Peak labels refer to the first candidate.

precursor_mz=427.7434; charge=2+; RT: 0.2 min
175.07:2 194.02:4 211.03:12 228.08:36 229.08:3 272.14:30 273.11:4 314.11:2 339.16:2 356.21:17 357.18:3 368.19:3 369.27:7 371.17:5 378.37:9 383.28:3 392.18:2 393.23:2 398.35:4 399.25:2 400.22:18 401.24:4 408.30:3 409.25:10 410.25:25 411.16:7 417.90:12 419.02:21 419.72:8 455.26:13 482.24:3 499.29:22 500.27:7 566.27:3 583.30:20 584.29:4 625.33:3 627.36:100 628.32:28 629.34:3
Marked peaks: y1 175.07, b2-NH3 211.03, b2 228.08, y2 272.14, b3-NH3 339.16, b3 356.21, b3 iso1 357.18, y6++ 378.37, y3-NH3 383.28, y3 400.22, y3 iso1 401.24, precursor-H2O++ 419.02, b4 455.26, y4-NH3 482.24, y4 499.29, y4 iso1 500.27, b5-NH3 566.27, b5 583.30, b5 iso1 584.29, y5 627.36, y5 iso1 628.32
Shortlist:
1) VQQVQPR, probability 99%
Elemental formula: C36H63N13O11 | Bonds covered: 6 of 6 | Order not fixed by the main ion series: none

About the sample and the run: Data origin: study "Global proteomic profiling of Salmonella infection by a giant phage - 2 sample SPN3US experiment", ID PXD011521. Digest: trypsin. Mass spectrometer: LTQ Orbitrap Velos. Fragment tolerance: 0.5 m/z.